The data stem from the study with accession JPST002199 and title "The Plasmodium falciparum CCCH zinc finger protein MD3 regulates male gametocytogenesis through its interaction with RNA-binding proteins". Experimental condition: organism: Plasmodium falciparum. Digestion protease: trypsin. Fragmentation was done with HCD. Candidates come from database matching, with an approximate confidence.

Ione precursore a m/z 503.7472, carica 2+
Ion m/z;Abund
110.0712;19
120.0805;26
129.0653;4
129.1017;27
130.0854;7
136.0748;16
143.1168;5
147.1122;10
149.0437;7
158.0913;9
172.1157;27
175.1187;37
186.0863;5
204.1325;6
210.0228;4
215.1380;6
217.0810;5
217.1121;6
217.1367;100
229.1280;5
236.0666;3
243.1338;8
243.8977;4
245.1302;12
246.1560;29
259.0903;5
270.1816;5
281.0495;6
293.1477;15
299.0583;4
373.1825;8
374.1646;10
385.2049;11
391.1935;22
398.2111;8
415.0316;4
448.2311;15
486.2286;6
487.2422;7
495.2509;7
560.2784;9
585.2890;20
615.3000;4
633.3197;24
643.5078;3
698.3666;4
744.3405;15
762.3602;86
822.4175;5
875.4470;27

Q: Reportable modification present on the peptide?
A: None.

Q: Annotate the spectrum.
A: 175.12 [y1]; 391.19 [y3]; 633.32 [y5]; 762.36 [y6]; 875.45 [y7]; 245.13 [b2]; 158.09 [y1-NH3]; 373.18 [y3-H2O]; 374.16 [y3-NH3]; 217.14 [a2]; 215.14 [int. LE-CO]; 217.08 [int. SE]; 243.13 [int. LE]; 259.09 [int. EE]

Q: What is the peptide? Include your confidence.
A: MLEEISER
Conf.: 0.95

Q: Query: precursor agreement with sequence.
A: Using the theoretical m/z of 503.7473, one obtains an error of -0.2 ppm.

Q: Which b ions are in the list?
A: b2.